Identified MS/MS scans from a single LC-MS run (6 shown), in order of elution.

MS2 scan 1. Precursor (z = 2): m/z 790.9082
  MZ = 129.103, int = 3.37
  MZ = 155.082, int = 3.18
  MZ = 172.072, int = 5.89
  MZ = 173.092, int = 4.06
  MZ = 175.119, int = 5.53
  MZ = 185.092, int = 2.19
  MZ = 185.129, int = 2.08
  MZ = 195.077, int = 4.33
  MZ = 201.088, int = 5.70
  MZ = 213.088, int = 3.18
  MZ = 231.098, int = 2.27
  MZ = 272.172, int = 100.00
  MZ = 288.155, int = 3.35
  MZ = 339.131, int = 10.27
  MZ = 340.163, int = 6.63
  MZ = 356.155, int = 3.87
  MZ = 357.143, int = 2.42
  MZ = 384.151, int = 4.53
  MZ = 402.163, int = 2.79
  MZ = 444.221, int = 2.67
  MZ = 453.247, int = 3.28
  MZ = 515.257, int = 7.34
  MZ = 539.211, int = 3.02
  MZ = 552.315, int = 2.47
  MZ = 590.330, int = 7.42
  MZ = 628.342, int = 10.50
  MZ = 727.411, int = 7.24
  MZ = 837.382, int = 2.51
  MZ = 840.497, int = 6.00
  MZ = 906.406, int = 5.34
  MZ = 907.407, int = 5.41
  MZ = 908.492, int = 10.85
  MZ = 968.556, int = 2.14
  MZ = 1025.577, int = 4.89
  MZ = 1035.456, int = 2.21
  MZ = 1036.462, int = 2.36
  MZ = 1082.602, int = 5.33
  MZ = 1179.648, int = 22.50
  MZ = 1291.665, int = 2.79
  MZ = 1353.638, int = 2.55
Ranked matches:
* ETGNPGGQLVLAGDPR, 0.99
Explained intensity: 76%; Organism: Mus musculus; Residues whose order the peaks leave open: E1-T2, G3-N4, G13-D14
Ions assigned: [(175.12, "y1"), (272.17, "y2"), (444.22, "y4"), (515.26, "y5"), (628.34, "y6"), (727.41, "y7"), (840.50, "y8"), (968.56, "y9"), (1025.58, "y10"), (1082.60, "y11"), (1179.65, "y12"), (590.33, "y12 2+"), (231.10, "b2"), (402.16, "b4"), (213.09, "b2-H2O"), (384.15, "b4-H2O"), (539.21, "b6-NH3"), (837.38, "b9-NH3"), (155.08, "int PG"), (172.07, "int GN"), (185.13, "int LA"), (340.16, "int PGGQ"), (453.25, "int PGGQL"), (552.32, "int PGGQLV")]

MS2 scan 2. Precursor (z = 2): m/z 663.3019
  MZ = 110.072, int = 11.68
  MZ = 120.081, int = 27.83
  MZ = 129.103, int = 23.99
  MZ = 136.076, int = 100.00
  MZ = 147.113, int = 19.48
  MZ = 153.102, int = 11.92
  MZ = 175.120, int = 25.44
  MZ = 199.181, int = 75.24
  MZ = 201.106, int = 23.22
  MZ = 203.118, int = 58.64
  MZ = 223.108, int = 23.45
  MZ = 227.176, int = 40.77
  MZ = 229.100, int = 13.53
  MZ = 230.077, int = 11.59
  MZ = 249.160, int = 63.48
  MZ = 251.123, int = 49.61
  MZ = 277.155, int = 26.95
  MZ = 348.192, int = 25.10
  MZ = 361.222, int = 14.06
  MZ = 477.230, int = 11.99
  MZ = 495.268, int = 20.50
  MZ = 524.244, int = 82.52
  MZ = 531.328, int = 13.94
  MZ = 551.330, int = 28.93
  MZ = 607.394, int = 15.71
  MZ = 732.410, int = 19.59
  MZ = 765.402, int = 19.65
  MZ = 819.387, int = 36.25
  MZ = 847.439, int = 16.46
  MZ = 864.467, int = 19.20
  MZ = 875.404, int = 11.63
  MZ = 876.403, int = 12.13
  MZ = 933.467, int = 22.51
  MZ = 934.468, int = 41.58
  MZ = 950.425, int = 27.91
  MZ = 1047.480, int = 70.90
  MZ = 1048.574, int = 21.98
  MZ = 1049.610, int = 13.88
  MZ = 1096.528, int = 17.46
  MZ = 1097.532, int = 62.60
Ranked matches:
* FMPMDNLSGGEK, 0.90
Explained intensity: 28%; Organism: Mus musculus; Residues whose order the peaks leave open: F1-M2, D5-L7, S8-E11
Ions assigned: [(147.11, "y1"), (477.23, "y5"), (819.39, "y8"), (950.43, "y9"), (1047.48, "y10"), (524.24, "y10 2+"), (129.10, "y1-H2O"), (251.12, "a2"), (120.08, "imm F")]
Likely interfering peptide: LLYSDAEAVSVR, 2+, precursor 661.86. Ions: y1 175.12, b2 227.18, y3 361.22, y5 531.33, y9 933.47, y10 1096.53

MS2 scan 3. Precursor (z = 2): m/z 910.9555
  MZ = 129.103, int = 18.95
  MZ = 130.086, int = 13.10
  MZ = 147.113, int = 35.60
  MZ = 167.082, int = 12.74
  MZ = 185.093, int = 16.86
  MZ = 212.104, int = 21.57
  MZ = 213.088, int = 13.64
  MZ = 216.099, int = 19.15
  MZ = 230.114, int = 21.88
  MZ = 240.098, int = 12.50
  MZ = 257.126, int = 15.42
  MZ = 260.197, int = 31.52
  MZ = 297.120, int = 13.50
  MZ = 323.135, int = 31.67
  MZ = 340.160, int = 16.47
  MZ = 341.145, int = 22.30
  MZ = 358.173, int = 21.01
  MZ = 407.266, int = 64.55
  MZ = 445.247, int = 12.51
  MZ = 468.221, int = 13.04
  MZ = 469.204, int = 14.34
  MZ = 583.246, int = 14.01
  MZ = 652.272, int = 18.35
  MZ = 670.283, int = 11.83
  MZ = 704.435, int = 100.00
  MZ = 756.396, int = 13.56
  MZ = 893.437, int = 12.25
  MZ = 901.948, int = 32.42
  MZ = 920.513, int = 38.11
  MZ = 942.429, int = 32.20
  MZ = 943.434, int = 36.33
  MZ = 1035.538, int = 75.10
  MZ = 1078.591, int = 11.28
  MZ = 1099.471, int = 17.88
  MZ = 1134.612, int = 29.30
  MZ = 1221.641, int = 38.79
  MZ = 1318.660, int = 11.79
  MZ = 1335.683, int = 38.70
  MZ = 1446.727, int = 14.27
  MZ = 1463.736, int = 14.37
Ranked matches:
* QTQQNSVDSEPSIFIK, 0.99
Explained intensity: 80%; Organism: Mus musculus; Residues whose order the peaks leave open: Q1-T2, S9-E10, P11-I13
Ions assigned: [(147.11, "y1"), (260.20, "y2"), (407.27, "y3"), (704.44, "y6"), (920.51, "y8"), (1035.54, "y9"), (1134.61, "y10"), (1221.64, "y11"), (1335.68, "y12"), (1463.74, "y13"), (230.11, "b2"), (358.17, "b3"), (129.10, "y1-H2O"), (130.09, "y1-NH3"), (1318.66, "y12-NH3"), (1446.73, "y13-NH3"), (212.10, "b2-H2O"), (213.09, "b2-NH3"), (340.16, "b3-H2O"), (341.15, "b3-NH3"), (468.22, "b4-H2O"), (469.20, "b4-NH3"), (583.25, "b5-NH3"), (670.28, "b6-NH3"), (1099.47, "b10-H2O"), (901.95, "prec-H2O 2+"), (167.08, "int PS-H2O"), (185.09, "int PS"), (257.13, "int QQ"), (445.25, "int PSIF")]

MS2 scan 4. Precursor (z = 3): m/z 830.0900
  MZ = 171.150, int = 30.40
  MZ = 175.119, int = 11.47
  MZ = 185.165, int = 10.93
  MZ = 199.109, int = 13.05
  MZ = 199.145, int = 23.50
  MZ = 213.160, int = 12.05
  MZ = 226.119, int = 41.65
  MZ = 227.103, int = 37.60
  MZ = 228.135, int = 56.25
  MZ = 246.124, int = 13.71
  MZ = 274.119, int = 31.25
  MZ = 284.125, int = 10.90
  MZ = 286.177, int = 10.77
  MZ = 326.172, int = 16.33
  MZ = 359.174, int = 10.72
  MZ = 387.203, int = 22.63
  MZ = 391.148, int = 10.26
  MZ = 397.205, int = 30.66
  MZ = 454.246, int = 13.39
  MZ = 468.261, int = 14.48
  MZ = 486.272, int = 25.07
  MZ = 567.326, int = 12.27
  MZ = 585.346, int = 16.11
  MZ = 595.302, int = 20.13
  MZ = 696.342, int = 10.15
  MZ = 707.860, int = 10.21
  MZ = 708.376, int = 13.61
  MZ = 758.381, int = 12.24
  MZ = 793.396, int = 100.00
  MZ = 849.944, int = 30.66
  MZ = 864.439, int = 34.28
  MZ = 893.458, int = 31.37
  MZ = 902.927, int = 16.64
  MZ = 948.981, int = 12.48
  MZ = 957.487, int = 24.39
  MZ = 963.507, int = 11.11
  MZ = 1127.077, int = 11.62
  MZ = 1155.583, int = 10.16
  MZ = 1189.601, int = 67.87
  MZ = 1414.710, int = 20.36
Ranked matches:
* VVSWLVSSDTPQPEVAPPAHESR, 0.99
Explained intensity: 75%; Organism: Mus musculus; Residues whose order the peaks leave open: W4-L5, S7-D9, P11-Q12, P13-E14, P18-S22
Ions assigned: [(175.12, "y1"), (696.34, "y6"), (793.40, "y7"), (397.21, "y7 2+"), (864.44, "y8"), (963.51, "y9"), (1189.60, "y11"), (595.30, "y11 2+"), (1414.71, "y13"), (707.86, "y13 2+"), (758.38, "y14 2+"), (902.93, "y17 2+"), (199.15, "b2"), (286.18, "b3"), (585.35, "b5"), (454.25, "b4-H2O"), (567.33, "b5-H2O"), (171.15, "a2"), (185.17, "int LV-CO"), (199.11, "int TP"), (213.16, "int LV"), (226.12, "int PQ"), (227.10, "int PE"), (246.12, "int SW-CO"), (274.12, "int SW"), (326.17, "int PEV"), (387.20, "int SWL"), (391.15, "int SSDT"), (486.27, "int VSWL")]

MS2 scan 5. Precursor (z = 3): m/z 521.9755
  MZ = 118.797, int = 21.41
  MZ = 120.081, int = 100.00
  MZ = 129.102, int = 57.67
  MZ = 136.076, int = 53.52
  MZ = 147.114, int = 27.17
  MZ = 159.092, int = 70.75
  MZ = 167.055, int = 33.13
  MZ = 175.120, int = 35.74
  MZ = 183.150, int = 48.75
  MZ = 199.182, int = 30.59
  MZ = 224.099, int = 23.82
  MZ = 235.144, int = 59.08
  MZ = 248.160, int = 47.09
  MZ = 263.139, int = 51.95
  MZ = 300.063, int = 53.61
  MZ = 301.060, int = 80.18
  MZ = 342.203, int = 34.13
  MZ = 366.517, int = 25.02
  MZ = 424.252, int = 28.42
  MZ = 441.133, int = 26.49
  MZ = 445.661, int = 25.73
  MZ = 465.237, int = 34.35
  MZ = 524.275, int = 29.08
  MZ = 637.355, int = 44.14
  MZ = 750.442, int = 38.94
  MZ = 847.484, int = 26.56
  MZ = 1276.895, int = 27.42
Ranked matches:
* YVILDIPLLFETK, 0.99
Explained intensity: 53%; Organism: Mus musculus; Residues whose order the peaks leave open: Y1-V2, I3-I6, F10-E11
Ions assigned: [(147.11, "y1"), (248.16, "y2"), (524.28, "y4"), (637.36, "y5"), (750.44, "y6"), (847.48, "y7"), (424.25, "y7 2+"), (263.14, "b2"), (129.10, "y1-H2O"), (235.14, "a2"), (342.20, "int ILD"), (120.08, "imm F"), (136.08, "imm Y")]

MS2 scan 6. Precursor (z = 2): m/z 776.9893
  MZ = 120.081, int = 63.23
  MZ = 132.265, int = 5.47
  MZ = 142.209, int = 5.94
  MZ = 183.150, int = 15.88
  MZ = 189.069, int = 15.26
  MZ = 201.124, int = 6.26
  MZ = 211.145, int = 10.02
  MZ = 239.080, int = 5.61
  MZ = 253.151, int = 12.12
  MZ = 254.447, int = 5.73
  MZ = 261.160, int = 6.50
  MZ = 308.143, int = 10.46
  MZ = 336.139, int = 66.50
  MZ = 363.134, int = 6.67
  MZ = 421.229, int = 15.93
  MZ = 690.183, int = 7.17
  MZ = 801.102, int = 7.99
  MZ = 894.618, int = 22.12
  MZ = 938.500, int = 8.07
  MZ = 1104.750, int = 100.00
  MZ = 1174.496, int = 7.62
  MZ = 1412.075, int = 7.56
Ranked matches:
* MGFIPLPLAVLLIR, 0.90
Explained intensity: 75%; Organism: Mus musculus; Residues whose order the peaks leave open: M1-G2, P5-L6, P7-R14
Ions assigned: [(894.62, "y8"), (1104.75, "y10"), (189.07, "b2"), (336.14, "b3"), (308.14, "a3"), (183.15, "int IP-CO"), (211.15, "int IP"), (261.16, "int FI"), (120.08, "imm F")]

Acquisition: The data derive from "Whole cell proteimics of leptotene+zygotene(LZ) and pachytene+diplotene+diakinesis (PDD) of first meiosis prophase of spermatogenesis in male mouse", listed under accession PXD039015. The sample is from Mus musculus. The study asks how L-2-hydroxyglutarate made by the testis-specific lactate dehydrogenase C affects centromeres and heterochromatin during male meiosis. This dataset compares whole-cell proteomes of FACS-sorted leptotene/zygotene cells with pachytene/diplotene/diakinesis germ cells from reporter mouse testes, with five to six replicates per stage. Peptides were generated by digestion with trypsin. Acquisition details: instrument Q Exactive Plus, fragmentation HCD.